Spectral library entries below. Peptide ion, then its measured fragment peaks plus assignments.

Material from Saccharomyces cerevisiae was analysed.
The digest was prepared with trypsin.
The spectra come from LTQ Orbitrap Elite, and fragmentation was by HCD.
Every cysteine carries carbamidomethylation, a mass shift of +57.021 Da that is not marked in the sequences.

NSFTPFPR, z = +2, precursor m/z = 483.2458
120.081	12	F immonium
145.217	2	?
153.603	2	?
155.547	2	?
157.060	2	?
158.439	2	?
174.087	19	a2
184.072	2	b2-18
202.082	23	b2
207.112	2	SF-28 internal
214.400	2	?
221.129	2	FT-28 internal
235.107	6	SF internal
249.123	6	FT internal
249.361	2	?
255.147	3	y2-17
258.649	11	y4^2
263.743	2	?
272.171	6	y2
303.145	4	?
304.130	4	?
309.173	4	y5^2
331.141	9	b3-18
332.124	3	b3-17
335.703	2	?
349.150	17	b3
356.939	2	?
371.350	3	?
373.701	4	y6-18^2
405.177	4	?
412.272	6	?
416.209	2	?
417.216	8	y7-18^2
431.216	3	?
432.188	4	b4-18
433.172	5	b4-17
442.212	3	?
450.198	11	b4
451.731	4	?
465.721	2	?
474.241	12	parent-18^2
474.734	5	parent-17^2
516.294	100	y4
591.228	2	?
599.328	2	y5-18
617.341	62	y5
617.636	2	?
672.339	3	?
709.349	2	?
746.397	2	y6-18
764.408	53	y6
765.421	4	?
775.230	2	?
833.761	2	?
851.439	12	y7
861.427	19	?
931.438	2	?
Estimated probability: 99%

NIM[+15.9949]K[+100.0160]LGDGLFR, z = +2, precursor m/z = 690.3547
130.724	8	?
147.106	9	?
150.115	8	?
150.918	8	?
157.981	9	?
169.676	10	?
200.139	81	a2
203.105	9	?
228.136	27	b2
261.780	11	?
275.475	10	?
313.360	9	?
364.162	11	?
371.196	18	?
375.171	29	b3
376.151	9	?
383.346	10	?
386.646	10	?
392.197	20	?
404.454	11	?
451.003	9	?
491.268	9	?
492.296	18	y4
567.285	11	?
576.790	71	y9^2
581.785	10	?
584.311	10	?
586.045	10	?
603.289	25	b4
606.335	17	?
607.330	21	y5
609.403	11	?
633.336	11	y10^2
638.335	17	?
643.340	11	?
658.362	11	?
658.853	10	?
664.346	95	y6
716.367	11	b5
747.394	12	?
777.427	76	y7
778.444	18	?
784.585	11	?
787.429	18	?
798.079	12	?
834.890	11	?
845.987	11	?
859.815	11	?
879.920	10	?
889.486	11	?
893.464	19	?
894.474	24	?
966.086	16	?
1005.539	67	y8
1006.563	26	?
1088.592	17	?
1152.570	100	y9
1153.599	26	?
1193.628	25	?
1303.010	11	?
1307.768	17	?
1356.527	12	?
Estimated probability: 90%